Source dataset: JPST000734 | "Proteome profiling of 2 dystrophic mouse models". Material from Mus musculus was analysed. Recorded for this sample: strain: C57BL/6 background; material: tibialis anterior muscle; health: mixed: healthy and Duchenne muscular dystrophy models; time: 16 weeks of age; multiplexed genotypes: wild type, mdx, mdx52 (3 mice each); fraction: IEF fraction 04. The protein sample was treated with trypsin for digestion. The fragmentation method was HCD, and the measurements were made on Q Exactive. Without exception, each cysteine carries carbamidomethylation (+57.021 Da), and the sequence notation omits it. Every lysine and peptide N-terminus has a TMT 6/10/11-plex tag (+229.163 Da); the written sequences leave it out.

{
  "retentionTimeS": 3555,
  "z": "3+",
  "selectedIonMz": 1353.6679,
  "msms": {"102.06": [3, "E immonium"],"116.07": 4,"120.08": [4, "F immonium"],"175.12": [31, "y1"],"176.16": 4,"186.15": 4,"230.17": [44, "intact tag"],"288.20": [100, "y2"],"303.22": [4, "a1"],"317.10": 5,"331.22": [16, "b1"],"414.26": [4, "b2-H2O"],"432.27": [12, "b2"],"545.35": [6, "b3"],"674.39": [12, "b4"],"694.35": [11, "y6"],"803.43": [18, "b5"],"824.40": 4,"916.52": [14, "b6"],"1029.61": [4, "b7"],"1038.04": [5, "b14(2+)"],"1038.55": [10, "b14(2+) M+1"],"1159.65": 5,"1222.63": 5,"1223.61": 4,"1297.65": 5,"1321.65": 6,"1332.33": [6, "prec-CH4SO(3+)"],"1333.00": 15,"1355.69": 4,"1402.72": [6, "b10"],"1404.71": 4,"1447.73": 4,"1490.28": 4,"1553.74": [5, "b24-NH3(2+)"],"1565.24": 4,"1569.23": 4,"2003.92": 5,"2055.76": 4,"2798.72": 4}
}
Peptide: TTLEELLEEDGEEKM[Oxidation]AVDISESEAIESGFDIR, probable, 90%
Modified residues: oxidation on M15
Elemental formula: C167[13C]8H282N38[15N]2O67S
Error: -0.0 ppm
Backbone bonds with an ion: 12 of 31
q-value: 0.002
Source protein: Titin (Ttn, A2ASS6)
Position in protein: 1267-1298
Species: Mus musculus